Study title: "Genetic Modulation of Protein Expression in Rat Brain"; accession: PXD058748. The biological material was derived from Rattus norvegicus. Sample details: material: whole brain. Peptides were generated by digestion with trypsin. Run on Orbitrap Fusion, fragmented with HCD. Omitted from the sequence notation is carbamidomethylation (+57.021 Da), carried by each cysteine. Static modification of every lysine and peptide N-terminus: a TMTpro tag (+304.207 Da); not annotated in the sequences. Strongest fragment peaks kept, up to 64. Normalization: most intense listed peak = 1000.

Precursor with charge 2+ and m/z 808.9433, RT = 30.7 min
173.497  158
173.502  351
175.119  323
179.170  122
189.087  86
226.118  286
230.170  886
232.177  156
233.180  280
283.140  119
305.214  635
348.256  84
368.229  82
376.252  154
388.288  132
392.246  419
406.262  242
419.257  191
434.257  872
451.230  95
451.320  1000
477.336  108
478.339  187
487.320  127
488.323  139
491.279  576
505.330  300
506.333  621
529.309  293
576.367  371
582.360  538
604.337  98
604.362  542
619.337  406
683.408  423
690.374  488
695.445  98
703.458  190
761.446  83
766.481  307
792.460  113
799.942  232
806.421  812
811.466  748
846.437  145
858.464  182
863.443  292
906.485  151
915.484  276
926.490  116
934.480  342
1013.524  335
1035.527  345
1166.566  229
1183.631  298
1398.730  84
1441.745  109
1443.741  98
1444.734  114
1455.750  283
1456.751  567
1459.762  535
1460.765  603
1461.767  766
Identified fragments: 451.320 is y1+ +K; 582.360 is y2+ +M; 683.408 is y3+ +T; 811.466 is y5+ +GA; 926.490 is y6+ +D; 1013.524 is y7+ +S; 1183.631 is y9+ +GI; 434.257 is b1+ +E; 491.279 is b2+ +G; 604.362 is b3+ +I; 806.421 is b5+ +SD; 863.443 is b6+ +G; 934.480 is b7+ +A; 1035.527 is b8+ +T; 1166.566 is b9+ +M; 406.262 is a1+; 576.367 is a3+; 906.485 is a7+; 799.942 is precursor-H2O++; 305.214 is intact tag
Interpretation: EGISDGATMK - confident, 99%
Modified residues: only the fixed ones | Monoisotopic mass: 1615.8737 Da | Share of listed intensity explained: 45% | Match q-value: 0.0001 | Taxon: Rattus norvegicus | Precursor neutral mass: 1615.872 Da | Order not shown by the fragments: none